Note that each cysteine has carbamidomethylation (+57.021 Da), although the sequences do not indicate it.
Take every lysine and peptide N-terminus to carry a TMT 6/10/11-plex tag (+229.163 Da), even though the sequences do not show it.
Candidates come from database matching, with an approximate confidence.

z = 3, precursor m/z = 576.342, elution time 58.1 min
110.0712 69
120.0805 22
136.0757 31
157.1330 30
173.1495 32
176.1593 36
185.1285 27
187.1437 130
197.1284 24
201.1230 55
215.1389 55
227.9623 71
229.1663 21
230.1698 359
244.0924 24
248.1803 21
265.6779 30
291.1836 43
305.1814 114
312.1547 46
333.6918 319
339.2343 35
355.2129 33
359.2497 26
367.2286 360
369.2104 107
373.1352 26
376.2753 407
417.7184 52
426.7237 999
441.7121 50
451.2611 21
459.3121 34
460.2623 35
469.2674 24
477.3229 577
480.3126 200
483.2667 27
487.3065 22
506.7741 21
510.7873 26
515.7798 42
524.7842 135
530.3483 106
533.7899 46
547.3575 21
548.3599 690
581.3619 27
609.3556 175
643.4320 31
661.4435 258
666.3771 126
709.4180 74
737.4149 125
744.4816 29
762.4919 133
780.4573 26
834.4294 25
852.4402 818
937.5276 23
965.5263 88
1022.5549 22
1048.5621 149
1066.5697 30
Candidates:
1) HLEGADLTLATK - almost certain, 99%
Modified residues: only the fixed ones; Explained intensity: 91%; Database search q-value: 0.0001; Source protein: Serpin, putative (nec, Q9U5W7); Location: 179-190; Organism: Drosophila melanogaster; Order not fixed by the main ion series: none
Peak assignments: y1 +K at 376.28 | y2 +T at 477.32 | y3 +A at 548.36 | y4 +L at 661.44 | y5 +T at 762.49 | b1 +H at 367.23 | b2 +L at 480.31 | b3 +E at 609.36 | b3(2+) at 305.18 | b4 +G at 666.38 | b4(2+) at 333.69 | b5 +A at 737.41 | b5(2+) at 369.21 | b6 +D at 852.44 | b6(2+) at 426.72 | b7 +L at 965.53 | b7(2+) at 483.27 | b8 +T at 1066.57 | b8(2+) at 533.79 | y1-17 at 359.25 | y2-18 at 459.31 | y3-18 at 530.35 | y3-18(2+) at 265.68 | y4-18 at 643.43 | y5-18 at 744.48 | b6-18 at 834.43 | b6-18(2+) at 417.72 | b8-18 at 1048.56 | b8-18(2+) at 524.78 | a1 at 339.23 | a3 at 581.36 | a5 at 709.42 | a7 at 937.53 | int LA-28 at 157.13 | int LA at 185.13 | int LT-28 at 187.14 | int LT-18 at 197.13 | int LT at 215.14 | int GAD at 244.09 | int EGAD at 373.14 | imm. H at 110.07 | intact tag at 230.17

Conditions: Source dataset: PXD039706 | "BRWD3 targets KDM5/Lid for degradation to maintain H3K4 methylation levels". Organism of origin: Drosophila melanogaster. Sample conditions: material: embryos; time: 18-24 h after egg laying; extract: anti-HA immunoprecipitation; mixed conditions: BRWD3-HA IP and Oregon-R control IP, 3 replicates each. Enzyme: trypsin. Which instrument and fragmentation? Orbitrap Fusion and HCD.